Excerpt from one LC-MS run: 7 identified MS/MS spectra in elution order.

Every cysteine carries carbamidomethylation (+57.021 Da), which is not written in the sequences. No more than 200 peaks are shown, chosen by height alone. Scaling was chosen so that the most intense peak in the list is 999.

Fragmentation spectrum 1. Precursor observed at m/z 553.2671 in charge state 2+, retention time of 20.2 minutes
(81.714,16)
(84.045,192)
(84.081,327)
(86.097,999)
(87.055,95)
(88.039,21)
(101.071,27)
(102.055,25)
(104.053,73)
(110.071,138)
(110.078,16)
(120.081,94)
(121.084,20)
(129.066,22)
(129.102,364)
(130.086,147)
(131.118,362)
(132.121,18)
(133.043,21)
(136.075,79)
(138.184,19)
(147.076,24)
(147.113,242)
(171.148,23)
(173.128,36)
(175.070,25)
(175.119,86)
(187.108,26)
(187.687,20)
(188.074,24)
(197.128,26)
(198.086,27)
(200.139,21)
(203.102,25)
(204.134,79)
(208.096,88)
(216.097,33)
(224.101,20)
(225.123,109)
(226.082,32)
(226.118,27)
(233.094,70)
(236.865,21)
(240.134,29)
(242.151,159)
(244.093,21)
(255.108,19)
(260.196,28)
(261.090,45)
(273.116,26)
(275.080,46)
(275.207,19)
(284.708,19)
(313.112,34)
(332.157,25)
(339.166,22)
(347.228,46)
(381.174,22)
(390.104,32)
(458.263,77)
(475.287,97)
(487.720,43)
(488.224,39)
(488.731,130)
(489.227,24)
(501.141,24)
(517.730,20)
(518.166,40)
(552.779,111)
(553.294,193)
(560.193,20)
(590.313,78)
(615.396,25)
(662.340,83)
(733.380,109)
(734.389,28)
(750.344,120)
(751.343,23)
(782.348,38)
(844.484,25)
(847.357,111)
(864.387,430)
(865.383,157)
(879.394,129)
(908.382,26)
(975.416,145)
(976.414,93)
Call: LQNCDQSLK
Confidence in the match: high
Error: -3.4 ppm; Intensity explained: 61%; Bonds covered: 7 of 8
Fragment annotation: 84.05 imm Q-NH3, 84.08 imm K-NH3, 86.10 imm L/I, 87.06 imm N, 88.04 imm D, 101.07 imm Q, 129.10 y1-H2O+, 130.09 y1-NH3+, 133.04 imm C(cam), 147.11 y1+, 198.09 QS-H2O internal, 216.10 QS internal, 225.12 b2-NH3+, 242.15 b2+, 244.09 DQ internal, 260.20 y2+, 275.08 NC internal, 339.17 b3-NH3+, 347.23 y3+, 390.10 NCD internal, 458.26 y4-NH3+, 475.29 y4+, 487.72 y8-H2O++, 488.22 y8-H2O++ iso1, 518.17 QNCD internal, 590.31 y5+, 750.34 y6+, 751.34 y6+ iso1, 847.36 y7-NH3+, 864.39 y7+, 865.38 y7+ iso1, 975.42 y8-NH3+, 976.41 y8-NH3+ iso1

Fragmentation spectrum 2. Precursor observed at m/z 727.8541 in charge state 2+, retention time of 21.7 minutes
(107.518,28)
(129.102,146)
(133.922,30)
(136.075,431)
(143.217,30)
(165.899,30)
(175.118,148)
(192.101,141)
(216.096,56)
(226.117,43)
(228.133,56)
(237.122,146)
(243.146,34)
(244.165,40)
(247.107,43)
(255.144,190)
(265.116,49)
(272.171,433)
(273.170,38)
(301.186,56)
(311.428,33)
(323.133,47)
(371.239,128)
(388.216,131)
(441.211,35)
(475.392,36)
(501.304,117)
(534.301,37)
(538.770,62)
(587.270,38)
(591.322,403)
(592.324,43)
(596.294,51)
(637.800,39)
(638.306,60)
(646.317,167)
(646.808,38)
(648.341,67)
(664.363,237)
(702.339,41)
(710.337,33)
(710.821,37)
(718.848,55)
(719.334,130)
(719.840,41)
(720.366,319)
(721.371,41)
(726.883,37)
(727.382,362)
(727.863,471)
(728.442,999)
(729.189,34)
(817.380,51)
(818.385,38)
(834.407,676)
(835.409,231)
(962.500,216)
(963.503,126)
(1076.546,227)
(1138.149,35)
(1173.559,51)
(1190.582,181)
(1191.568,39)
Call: YTNNKNEGYVPR
Confidence in the match: high
Error: -0.9 ppm; Intensity explained: 58%; Bonds covered: 11 of 11
Fragment annotation: 136.08 imm Y, 175.12 y1+, 216.10 TN internal, 237.12 a2+, 243.15 NK internal, 247.11 b2-H2O+, 255.14 y2-NH3+, 265.12 b2+, 272.17 y2+, 371.24 y3+, 534.30 y4+, 538.77 y9++, 591.32 y5+, 592.32 y5+ iso1, 637.80 y11-NH3++, 638.31 y11-NH3++ iso1, 646.32 y11++, 718.85 prec-H2O++, 719.33 prec-NH3++, 719.84 prec-NH3++ iso1, 720.37 y6+, 721.37 y6+ iso1, 817.38 y7-NH3+, 818.39 y7-NH3+ iso1, 834.41 y7+, 835.41 y7+ iso1, 962.50 y8+, 963.50 y8+ iso1, 1076.55 y9+, 1173.56 y10-NH3+, 1190.58 y10+

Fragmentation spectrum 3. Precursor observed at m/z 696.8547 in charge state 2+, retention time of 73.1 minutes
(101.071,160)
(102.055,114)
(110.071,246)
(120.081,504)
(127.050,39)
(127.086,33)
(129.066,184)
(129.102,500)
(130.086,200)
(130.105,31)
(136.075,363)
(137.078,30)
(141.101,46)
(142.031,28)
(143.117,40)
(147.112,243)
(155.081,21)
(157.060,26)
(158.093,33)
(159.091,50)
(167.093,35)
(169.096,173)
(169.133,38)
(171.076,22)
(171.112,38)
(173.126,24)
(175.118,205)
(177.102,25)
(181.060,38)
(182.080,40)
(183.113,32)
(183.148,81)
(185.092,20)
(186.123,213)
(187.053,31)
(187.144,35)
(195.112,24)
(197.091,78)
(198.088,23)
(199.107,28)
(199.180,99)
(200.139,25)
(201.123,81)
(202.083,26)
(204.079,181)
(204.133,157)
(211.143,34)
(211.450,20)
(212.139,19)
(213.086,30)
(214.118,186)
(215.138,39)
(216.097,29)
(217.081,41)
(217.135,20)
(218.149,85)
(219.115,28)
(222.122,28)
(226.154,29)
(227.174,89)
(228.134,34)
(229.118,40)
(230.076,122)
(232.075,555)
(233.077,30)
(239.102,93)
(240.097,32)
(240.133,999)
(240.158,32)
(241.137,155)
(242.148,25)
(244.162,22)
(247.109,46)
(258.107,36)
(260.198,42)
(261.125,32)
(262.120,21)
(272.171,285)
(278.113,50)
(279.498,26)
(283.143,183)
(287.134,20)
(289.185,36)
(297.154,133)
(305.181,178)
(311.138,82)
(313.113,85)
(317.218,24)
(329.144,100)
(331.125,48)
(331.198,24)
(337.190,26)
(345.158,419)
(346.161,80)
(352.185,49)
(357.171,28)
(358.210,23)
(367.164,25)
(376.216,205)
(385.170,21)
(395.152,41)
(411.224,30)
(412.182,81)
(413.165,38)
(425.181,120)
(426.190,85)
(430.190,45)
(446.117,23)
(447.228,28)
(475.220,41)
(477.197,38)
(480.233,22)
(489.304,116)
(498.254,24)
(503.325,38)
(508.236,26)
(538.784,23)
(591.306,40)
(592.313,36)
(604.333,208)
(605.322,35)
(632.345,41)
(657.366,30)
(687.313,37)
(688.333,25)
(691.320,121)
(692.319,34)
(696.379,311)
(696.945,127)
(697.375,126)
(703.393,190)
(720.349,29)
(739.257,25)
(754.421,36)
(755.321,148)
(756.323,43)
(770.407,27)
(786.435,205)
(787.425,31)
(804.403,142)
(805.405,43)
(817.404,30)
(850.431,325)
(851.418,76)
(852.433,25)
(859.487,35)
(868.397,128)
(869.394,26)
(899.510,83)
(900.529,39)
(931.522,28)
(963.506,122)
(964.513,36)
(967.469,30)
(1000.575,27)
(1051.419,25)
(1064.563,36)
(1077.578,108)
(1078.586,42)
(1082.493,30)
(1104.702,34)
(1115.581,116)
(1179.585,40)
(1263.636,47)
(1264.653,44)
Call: VNDTIM[Oxidation]VDIATGK
Confidence in the match: high
Error: -1.3 ppm; Intensity explained: 28%; Bonds covered: 11 of 12
Fragment annotation: 129.10 y1-H2O+, 130.09 y1-NH3+, 130.11 y1-H2O+ iso1, 147.11 y1+, 186.12 a2+, 197.09 b2-NH3+, 204.13 y2+, 214.12 b2+, 305.18 y3+, 311.14 b3-H2O+, 313.11 NDT-H2O internal, 329.14 b3+, 331.13 NDT internal, 358.21 y4-H2O+, 376.22 y4+, 412.18 b4-H2O+, 413.17 b4-NH3+, 430.19 b4+, 475.22 IM[Oxidation]VD internal, 477.20 DTIM[Oxidation] internal, 489.30 y5+, 604.33 y6+, 688.33 prec-NH3++, 703.39 y7+, 786.44 y8-CH4SO+, 850.43 y8+, 899.51 y9-CH4SO+, 963.51 y9+, 964.51 y9+ iso1, 1064.56 y10+, 1179.59 y11+

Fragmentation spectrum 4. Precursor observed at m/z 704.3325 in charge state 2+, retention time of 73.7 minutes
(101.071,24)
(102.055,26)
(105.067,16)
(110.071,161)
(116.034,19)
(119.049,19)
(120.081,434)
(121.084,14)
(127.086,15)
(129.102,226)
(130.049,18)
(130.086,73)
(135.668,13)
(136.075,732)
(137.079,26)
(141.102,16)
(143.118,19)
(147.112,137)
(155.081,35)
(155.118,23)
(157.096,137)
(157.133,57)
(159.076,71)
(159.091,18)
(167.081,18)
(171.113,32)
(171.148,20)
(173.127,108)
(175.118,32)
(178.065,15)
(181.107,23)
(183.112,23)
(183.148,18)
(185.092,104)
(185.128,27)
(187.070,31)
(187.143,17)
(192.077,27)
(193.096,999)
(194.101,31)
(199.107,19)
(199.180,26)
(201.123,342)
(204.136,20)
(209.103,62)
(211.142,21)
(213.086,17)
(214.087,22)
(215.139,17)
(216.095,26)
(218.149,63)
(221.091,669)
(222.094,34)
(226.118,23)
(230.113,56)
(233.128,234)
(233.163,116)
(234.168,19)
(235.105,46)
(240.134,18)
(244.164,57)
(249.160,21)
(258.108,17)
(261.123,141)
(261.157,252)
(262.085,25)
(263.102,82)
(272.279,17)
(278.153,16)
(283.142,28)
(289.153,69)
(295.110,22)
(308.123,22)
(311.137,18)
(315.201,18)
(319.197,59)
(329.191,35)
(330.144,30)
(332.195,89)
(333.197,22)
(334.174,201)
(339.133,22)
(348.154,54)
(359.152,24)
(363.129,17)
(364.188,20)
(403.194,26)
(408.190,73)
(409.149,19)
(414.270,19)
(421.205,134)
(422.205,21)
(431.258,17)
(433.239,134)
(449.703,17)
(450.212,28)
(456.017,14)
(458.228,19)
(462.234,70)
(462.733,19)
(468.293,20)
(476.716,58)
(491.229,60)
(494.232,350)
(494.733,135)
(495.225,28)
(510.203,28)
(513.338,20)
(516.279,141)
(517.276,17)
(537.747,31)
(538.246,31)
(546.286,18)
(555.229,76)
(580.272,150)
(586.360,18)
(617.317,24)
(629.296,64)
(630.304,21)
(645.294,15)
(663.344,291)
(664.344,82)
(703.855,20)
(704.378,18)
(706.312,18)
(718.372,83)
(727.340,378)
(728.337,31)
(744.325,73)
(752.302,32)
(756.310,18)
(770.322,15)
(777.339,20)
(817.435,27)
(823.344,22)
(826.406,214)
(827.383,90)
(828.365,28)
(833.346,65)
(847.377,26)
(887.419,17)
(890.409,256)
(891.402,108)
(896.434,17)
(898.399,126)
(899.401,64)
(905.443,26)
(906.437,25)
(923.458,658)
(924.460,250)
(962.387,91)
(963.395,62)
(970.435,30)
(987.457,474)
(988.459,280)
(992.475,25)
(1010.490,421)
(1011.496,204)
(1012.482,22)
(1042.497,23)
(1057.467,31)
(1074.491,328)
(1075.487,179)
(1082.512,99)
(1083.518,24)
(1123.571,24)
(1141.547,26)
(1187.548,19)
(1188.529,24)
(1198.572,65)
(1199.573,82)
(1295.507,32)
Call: GYISPYFM[Oxidation]NTAK
Confidence in the match: high
Error: -2.5 ppm; Intensity explained: 72%; Bonds covered: 10 of 11
Fragment annotation: 120.08 imm F, 121.08 imm F iso1, 129.10 y1-H2O+, 130.09 y1-NH3+, 136.08 imm Y, 137.08 imm Y iso1, 147.11 y1+, 157.10 SP-CO internal, 167.08 SP-H2O internal, 185.09 SP internal, 193.10 a2+, 194.10 a2+ iso1, 201.12 y2-NH3+, 216.10 NT internal, 218.15 y2+, 221.09 b2+, 222.09 b2+ iso1, 233.13 PY-CO internal, 261.12 PY internal, 262.09 M[Oxidation]N internal, 283.14 YF-CO internal, 295.11 FM[Oxidation] internal, 311.14 YF internal, 319.20 y3+, 330.14 SPY-H2O internal, 334.17 b3+, 348.15 SPY internal, 363.13 M[Oxidation]NT internal, 364.19 YIS internal, 403.19 b4-H2O+, 408.19 PYF internal, 421.21 b4+, 422.21 b4+ iso1, 433.24 y4+, 462.23 y8-CH4SO++, 462.73 y8-CH4SO++ iso1, 494.23 y8++, 494.73 y8++ iso1, 495.23 SPYF internal, 510.20 FM[Oxidation]NT internal, 516.28 y5-CH4SO+, 537.75 y9++, 538.25 y9++ iso1, 555.23 PYFM[Oxidation] internal, 580.27 y5+, 663.34 y6-CH4SO+, 664.34 y6-CH4SO+ iso1, 727.34 y6+, 728.34 y6+ iso1, 826.41 y7-CH4SO+, 890.41 y7+, 923.46 y8-CH4SO+, 924.46 y8-CH4SO+ iso1, 970.44 y8-NH3+, 987.46 y8+, 988.46 y8+ iso1, 1010.49 y9-CH4SO+, 1011.50 y9-CH4SO+ iso1, 1057.47 y9-NH3+, 1074.49 y9+, 1075.49 y9+ iso1, 1123.57 y10-CH4SO+

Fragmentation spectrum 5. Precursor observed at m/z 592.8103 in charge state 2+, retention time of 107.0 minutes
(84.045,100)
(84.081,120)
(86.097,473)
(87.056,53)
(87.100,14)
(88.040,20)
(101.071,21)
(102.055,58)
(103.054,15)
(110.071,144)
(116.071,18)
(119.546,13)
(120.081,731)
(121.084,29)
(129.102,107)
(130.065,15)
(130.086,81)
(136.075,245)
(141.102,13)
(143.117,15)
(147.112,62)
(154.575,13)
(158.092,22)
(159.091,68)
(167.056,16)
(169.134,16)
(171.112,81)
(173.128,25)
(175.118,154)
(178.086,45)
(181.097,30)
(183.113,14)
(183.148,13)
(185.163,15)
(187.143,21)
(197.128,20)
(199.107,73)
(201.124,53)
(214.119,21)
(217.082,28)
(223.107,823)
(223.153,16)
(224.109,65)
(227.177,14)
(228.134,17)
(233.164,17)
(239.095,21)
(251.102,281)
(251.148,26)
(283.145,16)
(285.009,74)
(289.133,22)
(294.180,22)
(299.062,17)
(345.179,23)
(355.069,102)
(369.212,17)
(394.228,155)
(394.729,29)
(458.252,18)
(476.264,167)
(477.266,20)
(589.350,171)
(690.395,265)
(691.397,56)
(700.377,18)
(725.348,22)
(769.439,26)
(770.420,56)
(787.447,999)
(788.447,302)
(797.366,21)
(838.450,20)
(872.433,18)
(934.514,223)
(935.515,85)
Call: SYFPTLGLMR
Confidence in the match: high
Error: +0.1 ppm; Intensity explained: 77%; Bonds covered: 6 of 9
Fragment annotation: 86.10 imm L/I, 87.10 imm L/I iso1, 120.08 imm F, 121.08 imm F iso1, 136.08 imm Y, 143.12 LG-CO internal, 158.09 y1-NH3+, 171.11 LG internal, 175.12 y1+, 181.10 PT-H2O internal, 199.11 PT internal, 223.11 a2+, 224.11 a2+ iso1, 251.10 b2+, 289.13 y2-NH3+, 369.21 PTLG internal, 394.23 y7++, 394.73 y7++ iso1, 458.25 y4-H2O+, 476.26 y4+, 477.27 y4+ iso1, 589.35 y5+, 690.40 y6+, 691.40 y6+ iso1, 769.44 y7-H2O+, 770.42 y7-NH3+, 787.45 y7+, 788.45 y7+ iso1, 934.51 y8+, 935.52 y8+ iso1

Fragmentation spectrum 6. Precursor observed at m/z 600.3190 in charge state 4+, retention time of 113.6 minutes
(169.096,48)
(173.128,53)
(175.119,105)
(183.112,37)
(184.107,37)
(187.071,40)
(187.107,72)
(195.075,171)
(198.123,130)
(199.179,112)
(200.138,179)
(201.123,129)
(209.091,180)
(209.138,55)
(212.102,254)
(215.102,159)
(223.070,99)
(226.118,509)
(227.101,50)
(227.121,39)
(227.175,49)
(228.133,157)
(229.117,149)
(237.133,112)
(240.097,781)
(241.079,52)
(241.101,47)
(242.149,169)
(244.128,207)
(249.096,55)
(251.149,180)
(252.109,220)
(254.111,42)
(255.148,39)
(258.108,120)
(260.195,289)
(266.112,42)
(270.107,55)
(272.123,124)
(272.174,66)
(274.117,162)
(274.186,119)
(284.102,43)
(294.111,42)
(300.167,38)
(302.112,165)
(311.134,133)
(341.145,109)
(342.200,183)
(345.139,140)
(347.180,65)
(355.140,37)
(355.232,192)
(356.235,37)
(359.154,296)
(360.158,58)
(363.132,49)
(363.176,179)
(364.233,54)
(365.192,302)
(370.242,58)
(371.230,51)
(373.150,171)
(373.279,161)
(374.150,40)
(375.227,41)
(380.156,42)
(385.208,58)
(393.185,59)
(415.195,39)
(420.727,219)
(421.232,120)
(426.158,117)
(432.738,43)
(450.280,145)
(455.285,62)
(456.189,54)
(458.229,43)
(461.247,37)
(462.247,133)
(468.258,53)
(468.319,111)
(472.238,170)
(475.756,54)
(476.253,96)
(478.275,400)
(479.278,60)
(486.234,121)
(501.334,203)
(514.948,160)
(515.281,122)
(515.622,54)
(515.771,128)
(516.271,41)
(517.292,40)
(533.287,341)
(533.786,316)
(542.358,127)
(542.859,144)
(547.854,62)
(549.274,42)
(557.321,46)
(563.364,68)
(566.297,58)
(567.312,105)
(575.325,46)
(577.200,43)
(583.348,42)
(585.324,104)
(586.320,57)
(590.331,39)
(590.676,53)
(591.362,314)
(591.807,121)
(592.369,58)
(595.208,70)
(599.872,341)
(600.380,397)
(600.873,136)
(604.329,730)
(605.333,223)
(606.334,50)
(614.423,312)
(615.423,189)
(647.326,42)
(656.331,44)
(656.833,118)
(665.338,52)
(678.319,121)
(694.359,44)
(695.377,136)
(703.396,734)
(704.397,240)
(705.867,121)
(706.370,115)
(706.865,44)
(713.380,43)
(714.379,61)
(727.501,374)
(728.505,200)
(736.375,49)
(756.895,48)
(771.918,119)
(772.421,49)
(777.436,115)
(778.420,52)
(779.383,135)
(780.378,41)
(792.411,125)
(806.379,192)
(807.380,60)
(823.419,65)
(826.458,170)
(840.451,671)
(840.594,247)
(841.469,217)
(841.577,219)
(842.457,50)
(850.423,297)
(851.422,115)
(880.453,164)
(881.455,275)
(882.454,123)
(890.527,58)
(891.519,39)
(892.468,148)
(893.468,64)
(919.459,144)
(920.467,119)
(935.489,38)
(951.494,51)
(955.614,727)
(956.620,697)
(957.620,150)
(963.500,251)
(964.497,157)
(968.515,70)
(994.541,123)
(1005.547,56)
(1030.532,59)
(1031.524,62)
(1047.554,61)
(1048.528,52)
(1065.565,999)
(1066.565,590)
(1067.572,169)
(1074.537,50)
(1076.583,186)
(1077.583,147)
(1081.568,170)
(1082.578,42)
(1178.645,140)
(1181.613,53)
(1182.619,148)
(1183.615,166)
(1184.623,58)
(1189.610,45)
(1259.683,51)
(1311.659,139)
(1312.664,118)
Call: EQADWLLHNIIPQHVSEQLK
Confidence in the match: fairly high
Error: +1.2 ppm; Intensity explained: 35%; Bonds covered: 11 of 19
Fragment annotation: 240.10 b2-H2O+, 241.08 b2-NH3+, 241.10 b2-H2O+ iso1, 258.11 b2+, 260.20 y2+, 311.13 b3-H2O+, 345.14 SEQ internal, 363.18 PQH internal, 364.23 LLH internal, 365.19 LHN internal, 370.24 y3-H2O+, 371.23 y3-NH3+, 373.15 ADW internal, 374.15 ADW internal iso1, 415.20 DWL internal, 420.73 y7++, 421.23 y7++ iso1, 426.16 b4-H2O+, 475.76 y8-H2O++, 478.28 LLHN internal, 479.28 LLHN internal iso1, 486.23 ADWL internal, 514.95 y13+++, 515.28 y13+++ iso1, 517.29 y4+, 533.29 y9++, 533.79 y9++ iso1, 549.27 PQHVS internal, 586.32 y5-H2O+, 590.33 y15+++, 604.33 y5+, 605.33 y5+ iso1, 606.33 y5+ iso2, 678.32 PQHVSE internal, 703.40 y6+, 704.40 y6+ iso1, 714.38 y18+++, 771.92 y13++, 772.42 y13++ iso1, 823.42 y7-NH3+, 840.45 y7+, 951.49 y8-NH3+, 968.52 y8+, 1047.55 y9-H2O+, 1048.53 y9-NH3+, 1065.57 y9+, 1066.57 y9+ iso1, 1067.57 y9+ iso2, 1178.65 y10+

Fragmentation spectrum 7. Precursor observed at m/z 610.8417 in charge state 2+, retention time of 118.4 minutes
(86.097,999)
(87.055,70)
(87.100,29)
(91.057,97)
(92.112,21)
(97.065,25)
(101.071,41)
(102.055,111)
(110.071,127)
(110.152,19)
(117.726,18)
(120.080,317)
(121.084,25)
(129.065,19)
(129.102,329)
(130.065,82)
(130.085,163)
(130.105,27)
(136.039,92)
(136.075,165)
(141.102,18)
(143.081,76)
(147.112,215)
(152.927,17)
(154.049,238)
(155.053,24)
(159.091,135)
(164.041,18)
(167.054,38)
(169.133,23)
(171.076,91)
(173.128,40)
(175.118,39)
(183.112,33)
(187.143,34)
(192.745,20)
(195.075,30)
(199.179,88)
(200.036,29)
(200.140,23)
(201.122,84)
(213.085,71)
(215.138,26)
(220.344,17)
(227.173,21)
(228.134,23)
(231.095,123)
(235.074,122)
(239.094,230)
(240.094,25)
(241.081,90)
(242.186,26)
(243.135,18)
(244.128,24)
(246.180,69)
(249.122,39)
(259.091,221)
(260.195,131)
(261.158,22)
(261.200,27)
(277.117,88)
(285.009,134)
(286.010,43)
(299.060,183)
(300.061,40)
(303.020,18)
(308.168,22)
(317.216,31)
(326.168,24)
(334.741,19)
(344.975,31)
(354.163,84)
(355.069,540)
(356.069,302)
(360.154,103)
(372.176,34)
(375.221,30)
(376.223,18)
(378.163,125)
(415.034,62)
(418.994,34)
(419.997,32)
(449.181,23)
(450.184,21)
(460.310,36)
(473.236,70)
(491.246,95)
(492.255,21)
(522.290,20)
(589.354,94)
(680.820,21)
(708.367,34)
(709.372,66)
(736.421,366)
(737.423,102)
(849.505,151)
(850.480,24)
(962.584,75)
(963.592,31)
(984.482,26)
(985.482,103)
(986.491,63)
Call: EELIFETLVK
Confidence in the match: high
Error: -0.9 ppm; Intensity explained: 45%; Bonds covered: 7 of 9
Fragment annotation: 86.10 imm L/I, 87.10 imm L/I iso1, 102.06 a1+, 120.08 imm F, 121.08 imm F iso1, 129.10 y1-H2O+, 130.09 y1-NH3+, 130.11 y1-H2O+ iso1, 147.11 y1+, 231.10 a2+, 241.08 b2-H2O+, 246.18 y2+, 259.09 b2+, 354.16 b3-H2O+, 360.15 FET-H2O internal, 372.18 b3+, 378.16 FET internal, 460.31 y4+, 491.25 IFET internal, 589.35 y5+, 736.42 y6+, 737.42 y6+ iso1, 849.51 y7+, 962.58 y8+, 963.59 y8+ iso1

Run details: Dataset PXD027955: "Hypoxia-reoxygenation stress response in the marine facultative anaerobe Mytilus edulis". The analysed material came from Mytilus edulis. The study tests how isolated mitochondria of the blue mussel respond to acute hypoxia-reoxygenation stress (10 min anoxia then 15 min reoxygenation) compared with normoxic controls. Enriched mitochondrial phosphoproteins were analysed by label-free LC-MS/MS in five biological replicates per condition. Sample conditions: material: digestive gland mitochondria; extract: phosphoprotein enrichment; treatment: normoxic control. The digesting enzyme was trypsin. Analysis was carried out on Q Exactive.